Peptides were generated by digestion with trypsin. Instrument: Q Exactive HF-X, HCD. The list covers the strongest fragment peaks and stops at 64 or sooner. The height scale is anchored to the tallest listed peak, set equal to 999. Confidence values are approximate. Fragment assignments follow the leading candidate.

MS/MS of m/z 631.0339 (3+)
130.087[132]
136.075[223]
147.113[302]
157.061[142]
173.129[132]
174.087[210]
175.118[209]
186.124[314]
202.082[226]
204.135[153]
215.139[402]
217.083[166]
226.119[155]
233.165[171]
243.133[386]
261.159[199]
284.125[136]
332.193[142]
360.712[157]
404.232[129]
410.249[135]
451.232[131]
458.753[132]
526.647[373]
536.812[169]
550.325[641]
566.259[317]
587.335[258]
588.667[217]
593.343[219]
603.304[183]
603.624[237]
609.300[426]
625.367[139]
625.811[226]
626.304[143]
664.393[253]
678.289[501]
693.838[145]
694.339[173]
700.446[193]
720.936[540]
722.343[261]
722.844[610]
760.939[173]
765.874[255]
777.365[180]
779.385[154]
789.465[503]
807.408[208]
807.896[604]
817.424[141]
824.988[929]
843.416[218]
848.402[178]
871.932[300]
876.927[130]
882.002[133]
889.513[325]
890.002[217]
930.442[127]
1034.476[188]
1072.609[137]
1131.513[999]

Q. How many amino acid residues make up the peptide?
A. Residues: 18.

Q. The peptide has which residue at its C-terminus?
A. Lysine, i.e. K.

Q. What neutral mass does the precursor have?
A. Take the m/z, subtract 1.00728, multiply what remains by 3, and you get 1890.080 Da.

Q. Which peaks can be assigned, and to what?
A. y1 +K 147.11; y2 +G 204.14; y7 700.45; y11 1072.61; y11++ 536.81; y13++ +RV 664.39; y14++ +I 720.94; y15++ +H 789.47; y15+++ 526.65; y16++ +A 824.99; y16+++ 550.33; y17++ +E 889.51; y17+++ 593.34; b2 +LE 243.13; b4 +AH 451.23; b4++ 226.12; b6++ +IR 360.71; b7++ +V 410.25; y1-NH3 130.09; y2-H2O 186.12; a2 215.14; p-NH3+++ 625.37

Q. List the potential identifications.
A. LEAHIRVPSSTAGRVIGK - 99%